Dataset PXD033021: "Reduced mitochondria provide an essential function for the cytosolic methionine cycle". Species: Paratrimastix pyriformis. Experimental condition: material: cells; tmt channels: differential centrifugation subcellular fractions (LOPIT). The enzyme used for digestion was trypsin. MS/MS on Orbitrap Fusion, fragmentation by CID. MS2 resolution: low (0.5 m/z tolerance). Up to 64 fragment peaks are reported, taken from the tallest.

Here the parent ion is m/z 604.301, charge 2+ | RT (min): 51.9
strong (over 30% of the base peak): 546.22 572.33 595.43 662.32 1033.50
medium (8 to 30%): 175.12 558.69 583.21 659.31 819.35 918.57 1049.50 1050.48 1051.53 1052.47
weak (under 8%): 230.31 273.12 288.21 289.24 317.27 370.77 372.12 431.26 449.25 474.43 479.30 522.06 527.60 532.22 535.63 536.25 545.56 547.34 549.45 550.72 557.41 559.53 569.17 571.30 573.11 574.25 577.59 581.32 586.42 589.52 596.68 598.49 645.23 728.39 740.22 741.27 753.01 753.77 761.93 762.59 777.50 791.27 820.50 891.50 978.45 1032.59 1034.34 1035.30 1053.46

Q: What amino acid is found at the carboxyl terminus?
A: The residue is arginine (R).

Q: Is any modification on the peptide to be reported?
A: Yes; a TMT 6/10/11-plex tag on the N-terminus and carbamidomethylation on C5.

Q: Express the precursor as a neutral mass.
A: 1206.587 Da. Working: subtract the proton mass 1.00728 from the m/z, then multiply by 2.

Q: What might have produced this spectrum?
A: (tmt)-SNDLC(cam)VDR
Probability: 99%
Other candidates: none

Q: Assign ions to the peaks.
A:
175.12  y1
662.32  y5
891.50  y7
317.27  b1
431.26  b2
546.22  b3
659.31  b4
819.35  b5
918.57  b6
1033.50  b7
273.12  y2-NH3
532.22  y4-NH3
595.43  precursor-H2O++
547.34  b3 iso1
820.50  b5 iso1
1034.34  b7 iso1

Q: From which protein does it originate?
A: TLDc domain-containing protein (PAPYR_4056, A0ABQ8UNV9), residues 81 to 88.

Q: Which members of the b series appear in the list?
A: b1, b2, b3, b4, b5, b6 and b7.